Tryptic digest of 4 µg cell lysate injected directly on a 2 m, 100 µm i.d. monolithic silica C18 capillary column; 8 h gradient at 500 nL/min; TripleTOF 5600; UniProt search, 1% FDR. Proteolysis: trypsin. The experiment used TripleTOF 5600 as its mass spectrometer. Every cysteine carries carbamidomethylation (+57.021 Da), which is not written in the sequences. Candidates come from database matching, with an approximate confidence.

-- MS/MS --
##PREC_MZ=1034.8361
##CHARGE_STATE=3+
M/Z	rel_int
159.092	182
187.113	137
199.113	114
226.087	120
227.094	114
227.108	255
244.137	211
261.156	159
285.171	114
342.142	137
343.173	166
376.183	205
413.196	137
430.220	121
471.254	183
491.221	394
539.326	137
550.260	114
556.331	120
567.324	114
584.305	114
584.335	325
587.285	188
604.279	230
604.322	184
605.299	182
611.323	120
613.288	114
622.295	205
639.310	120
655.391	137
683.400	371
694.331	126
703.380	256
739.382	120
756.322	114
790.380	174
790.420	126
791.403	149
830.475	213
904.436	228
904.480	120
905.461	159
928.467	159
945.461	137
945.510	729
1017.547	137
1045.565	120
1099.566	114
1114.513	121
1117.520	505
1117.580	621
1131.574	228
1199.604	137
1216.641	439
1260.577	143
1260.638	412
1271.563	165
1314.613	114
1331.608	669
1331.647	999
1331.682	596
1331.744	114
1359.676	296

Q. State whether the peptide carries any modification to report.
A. No reportable modification.

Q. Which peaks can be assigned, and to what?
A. 261.156 [y2] | 376.183 [y3] | 491.221 [y4] | 703.380 [y6] | 790.380 [y7] | 904.436 [y8] | 1131.574 [y10] | 1260.638 [y11] | 1359.676 [y12] | 285.171 [b2] | 471.254 [b3] | 584.335 [b4] | 683.400 [b5] | 830.475 [b6] | 945.510 [b7] | 1117.520 [b9] | 1216.641 [b10] | 1331.647 [b11] | 343.173 [y6-H2O²⁺] | 622.295 [y11-NH3²⁺] | 928.467 [b7-NH3] | 550.260 [b9-H2O²⁺] | 1199.604 [b10-NH3] | 1314.613 [b11-NH3] | 159.092 [W immonium]

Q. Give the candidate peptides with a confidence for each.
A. {"RQWIVFDGDVDPEWVENLNSVLDDNK": "99%"}

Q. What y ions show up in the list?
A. y2, y3, y4, y6, y7, y8, y10, y11 and y12.